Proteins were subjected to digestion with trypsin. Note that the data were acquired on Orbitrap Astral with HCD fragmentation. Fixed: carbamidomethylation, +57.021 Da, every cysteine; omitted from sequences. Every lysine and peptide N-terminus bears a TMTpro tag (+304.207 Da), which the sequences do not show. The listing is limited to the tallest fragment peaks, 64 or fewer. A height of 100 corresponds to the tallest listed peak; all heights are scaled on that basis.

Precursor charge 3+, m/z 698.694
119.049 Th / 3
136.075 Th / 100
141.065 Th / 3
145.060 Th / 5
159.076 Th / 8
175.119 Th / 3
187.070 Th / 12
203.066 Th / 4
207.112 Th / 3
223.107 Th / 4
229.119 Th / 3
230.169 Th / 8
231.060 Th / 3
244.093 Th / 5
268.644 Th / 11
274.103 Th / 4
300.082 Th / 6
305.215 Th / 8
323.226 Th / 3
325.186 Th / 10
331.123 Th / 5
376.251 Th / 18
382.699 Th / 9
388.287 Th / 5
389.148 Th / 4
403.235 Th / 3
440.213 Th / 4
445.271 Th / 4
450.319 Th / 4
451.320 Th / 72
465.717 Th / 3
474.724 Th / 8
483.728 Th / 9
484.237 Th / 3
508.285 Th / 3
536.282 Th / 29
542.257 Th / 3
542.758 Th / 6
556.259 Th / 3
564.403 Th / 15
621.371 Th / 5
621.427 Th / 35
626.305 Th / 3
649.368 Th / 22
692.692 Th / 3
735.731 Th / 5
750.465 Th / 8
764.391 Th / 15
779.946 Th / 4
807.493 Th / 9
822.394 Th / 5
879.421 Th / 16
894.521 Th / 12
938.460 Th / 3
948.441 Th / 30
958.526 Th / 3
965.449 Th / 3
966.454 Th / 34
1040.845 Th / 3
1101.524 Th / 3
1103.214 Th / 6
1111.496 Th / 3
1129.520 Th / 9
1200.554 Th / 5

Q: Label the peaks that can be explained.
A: 451.320 (y(1) +K); 564.403 (y(2) +L); 621.427 (y(3) +G); 750.465 (y(4) +E); 807.493 (y(5) +G); 894.521 (y(6) +S); 376.251 (b(1) +A); 536.282 (b(2) +C); 649.368 (b(3) +L); 764.391 (b(4) +D); 879.421 (b(5) +D); 966.454 (b(6) +S); 1129.520 (b(7) +Y); 1200.554 (b(8) +A); 948.441 (b(6)-H2O); 1111.496 (b(7)-H2O); 508.285 (a(2)); 621.371 (a(3)); 938.460 (a(6)); 1101.524 (a(7)); 692.692 (precursor-H2O+++); 141.065 (internal AS-H2O); 145.060 (internal SG); 159.076 (internal AS); 187.070 (internal GE); 203.066 (internal DS); 229.119 (internal LD); 231.060 (internal DD); 244.093 (internal GEG); 274.103 (internal SGE); 331.123 (internal SGEG); 389.148 (internal CLD); 136.075 (Y immonium); 305.215 (whole tag)

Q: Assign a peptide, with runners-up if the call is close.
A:
* ACLDDSYASGEGLK 99%

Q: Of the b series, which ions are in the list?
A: b1, b2, b3, b4, b5, b6, b7 and b8.

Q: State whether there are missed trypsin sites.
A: Count: 0.

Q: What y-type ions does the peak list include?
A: y1, y2, y3, y4, y5 and y6.